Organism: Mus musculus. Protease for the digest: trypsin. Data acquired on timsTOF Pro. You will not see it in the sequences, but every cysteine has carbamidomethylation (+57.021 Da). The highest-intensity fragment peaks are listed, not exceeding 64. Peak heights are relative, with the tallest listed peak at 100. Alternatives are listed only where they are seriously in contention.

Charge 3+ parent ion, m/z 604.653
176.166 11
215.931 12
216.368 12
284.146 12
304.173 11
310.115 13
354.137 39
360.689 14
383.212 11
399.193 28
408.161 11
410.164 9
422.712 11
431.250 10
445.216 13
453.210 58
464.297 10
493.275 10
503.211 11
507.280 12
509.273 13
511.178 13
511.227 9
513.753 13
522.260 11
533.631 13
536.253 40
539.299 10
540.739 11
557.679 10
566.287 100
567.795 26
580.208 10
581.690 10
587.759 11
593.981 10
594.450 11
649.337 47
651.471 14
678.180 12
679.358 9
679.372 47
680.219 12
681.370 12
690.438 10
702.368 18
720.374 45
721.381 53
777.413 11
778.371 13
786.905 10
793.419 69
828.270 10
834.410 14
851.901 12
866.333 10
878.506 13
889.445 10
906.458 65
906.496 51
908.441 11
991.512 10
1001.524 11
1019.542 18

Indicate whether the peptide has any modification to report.
None to report.

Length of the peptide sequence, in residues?
Its length is 15 residues.

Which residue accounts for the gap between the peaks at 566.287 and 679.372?
The gap equals 113.085 and corresponds to leucine or isoleucine (L/I), which has a residue mass of 113.084.

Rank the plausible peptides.
DTHVIINLWALHHDK
ID confidence: very strong, 99%

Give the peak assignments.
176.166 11 unassigned
215.931 12 unassigned
216.368 12 unassigned
284.146 12 unassigned
304.173 11 unassigned
310.115 13 unassigned
354.137 39 b3
360.689 14 y6^2
383.212 11 unassigned
399.193 28 y3
408.161 11 unassigned
410.164 9 unassigned
422.712 11 unassigned
431.250 10 unassigned
445.216 13 y7-NH3^2
453.210 58 b4
464.297 10 unassigned
493.275 10 unassigned
503.211 11 unassigned
507.280 12 unassigned
509.273 13 unassigned
511.178 13 unassigned
511.227 9 unassigned
513.753 13 unassigned
522.260 11 unassigned
533.631 13 unassigned
536.253 40 y4
539.299 10 unassigned
540.739 11 unassigned
557.679 10 unassigned
566.287 100 b5
567.795 26 unassigned
580.208 10 unassigned
581.690 10 unassigned
587.759 11 unassigned
593.981 10 unassigned
594.450 11 unassigned
649.337 47 y5
651.471 14 unassigned
678.180 12 unassigned
679.358 9 unassigned
679.372 47 b6
680.219 12 unassigned
681.370 12 unassigned
690.438 10 unassigned
702.368 18 y6-H2O
720.374 45 y6
721.381 53 y12-NH3^2
777.413 11 unassigned
778.371 13 unassigned
786.905 10 unassigned
793.419 69 b7
828.270 10 unassigned
834.410 14 unassigned
851.901 12 unassigned
866.333 10 unassigned
878.506 13 a8
889.445 10 y7-NH3
906.458 65 y7
906.496 51 b8
908.441 11 unassigned
991.512 10 unassigned
1001.524 11 y8-H2O
1019.542 18 y8